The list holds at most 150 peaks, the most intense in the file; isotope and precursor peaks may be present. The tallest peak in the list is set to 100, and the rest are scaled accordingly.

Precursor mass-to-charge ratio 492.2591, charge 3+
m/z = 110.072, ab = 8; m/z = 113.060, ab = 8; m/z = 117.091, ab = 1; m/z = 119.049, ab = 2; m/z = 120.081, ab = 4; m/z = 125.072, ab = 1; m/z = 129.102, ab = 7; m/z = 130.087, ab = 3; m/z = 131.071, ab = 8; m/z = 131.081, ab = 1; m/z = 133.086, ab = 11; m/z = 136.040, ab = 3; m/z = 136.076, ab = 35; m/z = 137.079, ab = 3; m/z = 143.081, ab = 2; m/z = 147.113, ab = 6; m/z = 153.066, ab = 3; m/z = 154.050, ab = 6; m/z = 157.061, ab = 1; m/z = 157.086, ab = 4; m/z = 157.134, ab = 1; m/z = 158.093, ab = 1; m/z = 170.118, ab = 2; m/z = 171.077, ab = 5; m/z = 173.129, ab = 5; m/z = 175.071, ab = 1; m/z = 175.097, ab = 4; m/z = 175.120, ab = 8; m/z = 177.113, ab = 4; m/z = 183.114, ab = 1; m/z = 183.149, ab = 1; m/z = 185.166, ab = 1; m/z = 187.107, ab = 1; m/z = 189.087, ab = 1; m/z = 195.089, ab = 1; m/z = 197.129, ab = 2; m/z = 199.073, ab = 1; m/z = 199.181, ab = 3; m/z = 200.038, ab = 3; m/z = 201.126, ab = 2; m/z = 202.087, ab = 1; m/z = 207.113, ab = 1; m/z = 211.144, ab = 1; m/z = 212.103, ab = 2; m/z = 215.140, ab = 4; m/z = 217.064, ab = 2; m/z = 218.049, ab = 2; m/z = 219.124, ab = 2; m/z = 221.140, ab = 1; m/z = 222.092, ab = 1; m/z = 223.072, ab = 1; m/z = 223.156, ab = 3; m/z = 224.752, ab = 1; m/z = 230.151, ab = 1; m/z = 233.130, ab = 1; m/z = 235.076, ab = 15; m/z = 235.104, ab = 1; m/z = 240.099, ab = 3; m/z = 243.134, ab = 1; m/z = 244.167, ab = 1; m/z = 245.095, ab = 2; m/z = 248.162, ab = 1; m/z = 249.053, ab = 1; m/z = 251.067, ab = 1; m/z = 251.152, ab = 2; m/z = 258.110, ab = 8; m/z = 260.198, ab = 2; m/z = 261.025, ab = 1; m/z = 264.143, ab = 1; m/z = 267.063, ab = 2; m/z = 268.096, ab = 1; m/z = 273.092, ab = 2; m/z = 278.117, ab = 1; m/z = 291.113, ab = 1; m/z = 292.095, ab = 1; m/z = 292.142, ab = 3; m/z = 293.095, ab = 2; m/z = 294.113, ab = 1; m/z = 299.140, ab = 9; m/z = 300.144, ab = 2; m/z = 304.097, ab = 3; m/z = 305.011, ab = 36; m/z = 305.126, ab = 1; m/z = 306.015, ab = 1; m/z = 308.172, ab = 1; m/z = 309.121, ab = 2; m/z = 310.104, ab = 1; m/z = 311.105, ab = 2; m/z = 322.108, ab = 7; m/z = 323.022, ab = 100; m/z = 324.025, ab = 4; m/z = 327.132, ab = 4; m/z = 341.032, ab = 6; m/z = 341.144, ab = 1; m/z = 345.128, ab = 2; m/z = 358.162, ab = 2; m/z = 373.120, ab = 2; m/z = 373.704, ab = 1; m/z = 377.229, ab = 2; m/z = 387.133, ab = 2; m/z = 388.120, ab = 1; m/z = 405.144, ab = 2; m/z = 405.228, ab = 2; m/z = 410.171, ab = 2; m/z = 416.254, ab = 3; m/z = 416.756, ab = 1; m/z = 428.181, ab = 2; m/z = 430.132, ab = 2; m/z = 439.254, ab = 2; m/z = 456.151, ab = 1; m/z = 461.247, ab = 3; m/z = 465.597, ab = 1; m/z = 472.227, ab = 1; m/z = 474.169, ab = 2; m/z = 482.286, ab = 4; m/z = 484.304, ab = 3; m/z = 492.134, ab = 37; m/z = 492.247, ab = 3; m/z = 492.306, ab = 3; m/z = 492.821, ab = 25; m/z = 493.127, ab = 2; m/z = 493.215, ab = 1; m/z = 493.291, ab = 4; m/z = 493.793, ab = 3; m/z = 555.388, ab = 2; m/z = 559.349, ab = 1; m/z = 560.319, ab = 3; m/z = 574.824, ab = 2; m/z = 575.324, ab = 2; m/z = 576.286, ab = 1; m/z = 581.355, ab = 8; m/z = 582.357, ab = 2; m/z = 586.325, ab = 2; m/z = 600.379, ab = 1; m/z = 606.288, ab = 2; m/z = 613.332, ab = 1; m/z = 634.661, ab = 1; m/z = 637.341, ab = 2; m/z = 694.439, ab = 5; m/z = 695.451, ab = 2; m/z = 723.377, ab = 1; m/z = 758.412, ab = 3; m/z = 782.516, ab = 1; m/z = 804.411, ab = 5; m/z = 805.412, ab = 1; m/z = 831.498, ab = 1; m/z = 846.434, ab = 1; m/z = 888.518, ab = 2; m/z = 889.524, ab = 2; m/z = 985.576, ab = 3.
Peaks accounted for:
| m/z | ion |
|---|---|
| 175.120 | y1 |
| 482.286 | y4 |
| 581.355 | y5 |
| 694.439 | y6 |
| 831.498 | y7 |
| 416.254 | y7²⁺ |
| 888.518 | y8 |
| 985.576 | y9 |
| 574.824 | y10²⁺ |
| 327.132 | b2 |
| 158.093 | y1-NH3 |
| 233.130 | y4-NH3²⁺ |
| 309.121 | b2-H2O |
| 299.140 | a2 |
| 292.142 | int(PGH) |
| 308.172 | int(GHL) |
| 405.228 | int(PGHL) |
| 110.072 | imm H |
| 136.076 | imm Y |
| 137.079 | imm Y+i |
| 300.144 | a2+i |
| 416.756 | y7²⁺+i |
| 575.324 | y10²⁺+i |
| 582.357 | y5+i |
| 889.524 | y8+i |
Leading candidate: YYYPGHLVAVHR, 99%
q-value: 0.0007 | Protein match: Enhancer of mRNA-decapping protein 4 homolog (Ge-1, Q9VKK1) | Residues: 137-148 | Measured neutral mass: 1473.755 Da

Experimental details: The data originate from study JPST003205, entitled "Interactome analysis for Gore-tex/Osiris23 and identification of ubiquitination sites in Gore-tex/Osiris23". Sample: Drosophila melanogaster. Experimental condition: strain: Schneider 2 (S2) cells; material: cultured cells; medium: Sf-900II serum-free medium. For digestion, trypsin was used.